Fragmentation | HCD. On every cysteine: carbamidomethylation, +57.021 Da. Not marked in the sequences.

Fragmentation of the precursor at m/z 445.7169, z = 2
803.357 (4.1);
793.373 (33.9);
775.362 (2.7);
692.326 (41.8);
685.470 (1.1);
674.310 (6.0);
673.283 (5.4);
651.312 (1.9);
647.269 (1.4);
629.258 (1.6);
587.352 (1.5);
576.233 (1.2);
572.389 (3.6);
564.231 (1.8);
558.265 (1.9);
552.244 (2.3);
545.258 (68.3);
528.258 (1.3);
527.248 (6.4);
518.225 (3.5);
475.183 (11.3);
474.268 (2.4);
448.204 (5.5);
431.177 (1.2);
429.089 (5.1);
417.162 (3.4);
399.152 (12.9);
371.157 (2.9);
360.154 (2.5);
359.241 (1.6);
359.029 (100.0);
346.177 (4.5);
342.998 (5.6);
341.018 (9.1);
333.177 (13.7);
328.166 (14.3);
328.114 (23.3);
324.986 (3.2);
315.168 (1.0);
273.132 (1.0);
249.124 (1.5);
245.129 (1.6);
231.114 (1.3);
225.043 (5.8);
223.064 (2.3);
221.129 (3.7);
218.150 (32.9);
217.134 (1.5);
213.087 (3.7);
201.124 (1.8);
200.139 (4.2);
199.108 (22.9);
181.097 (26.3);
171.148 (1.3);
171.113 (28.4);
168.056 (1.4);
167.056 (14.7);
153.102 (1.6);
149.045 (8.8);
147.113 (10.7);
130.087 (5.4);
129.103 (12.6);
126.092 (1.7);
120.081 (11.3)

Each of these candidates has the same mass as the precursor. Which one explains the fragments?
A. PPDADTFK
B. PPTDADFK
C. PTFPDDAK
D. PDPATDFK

(C)
Matching b and y ions: 2 for A, 2 for B, 11 for C and 3 for D.

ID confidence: 99%
Annotation: 120.081 = Imm-F; 129.103 = y1-H2O; 130.087 = y1-NH3; 147.113 = y1; 171.113 = a2; 181.097 = b2-H2O; 199.108 = b2; 200.139 = y2-H2O; 201.124 = y2-NH3; 213.087 = int(PD); 217.134 = int(FP-CO); 218.150 = y2; 221.129 = int(TF-CO); 231.114 = int(TF-H2O); 245.129 = int(FP); 249.124 = int(TF); 273.132 = y5^2; 315.168 = y3-H2O; 328.114 = int(PDD); 328.166 = b3-H2O; 333.177 = y3; 346.177 = b3; 360.154 = int(FPD); 399.152 = int(PDDA); 431.177 = y4-NH3; 448.204 = y4; 475.183 = int(FPDD); 527.248 = y5-H2O; 545.258 = y5; 673.283 = b6; 674.310 = y6-H2O; 692.326 = y6; 775.362 = y7-H2O; 793.373 = y7